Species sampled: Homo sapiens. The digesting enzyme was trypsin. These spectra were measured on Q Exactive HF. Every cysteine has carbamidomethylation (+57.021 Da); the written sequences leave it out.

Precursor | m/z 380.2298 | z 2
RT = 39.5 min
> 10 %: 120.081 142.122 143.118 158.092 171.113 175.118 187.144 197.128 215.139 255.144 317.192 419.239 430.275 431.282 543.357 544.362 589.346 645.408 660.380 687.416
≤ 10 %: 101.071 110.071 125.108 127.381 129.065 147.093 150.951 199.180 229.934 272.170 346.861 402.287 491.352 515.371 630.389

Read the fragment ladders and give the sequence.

The neutral mass of the precursor (m/z 380.2298, 2+) is 758.445 Da.

Reading from the C-terminal end, the y series starts at water plus a proton (19.018):
y1 175.118: +156.100 = R
y2 272.170: +97.052 = P
y3 419.239: +147.069 = F
y5 589.346: +170.107 = a gap (could be A + V, or G + L/I, in either order)
y6 660.380: +71.034 = A
From: last y ion; to: whole peptide (MH+); difference: 99.07 = V

Result: VA(170.107 Da)FPR, incomplete where a mass is shown.

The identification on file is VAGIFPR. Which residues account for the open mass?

- GI: calculated 170.106, observed 170.107
Calculated mass 758.444 Da; observed 758.445 Da.

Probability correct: 99%
Marked peaks: 101.071 = internal-AG-CO, 120.081 = immonium F, 129.065 = internal-AG, 143.118 = a2+, 158.092 = y1-NH3+, 171.113 = b2+, 175.118 = y1+, 255.144 = y2-NH3+, 272.170 = y2+, 419.239 = y3+, 589.346 = y5+, 660.380 = y6+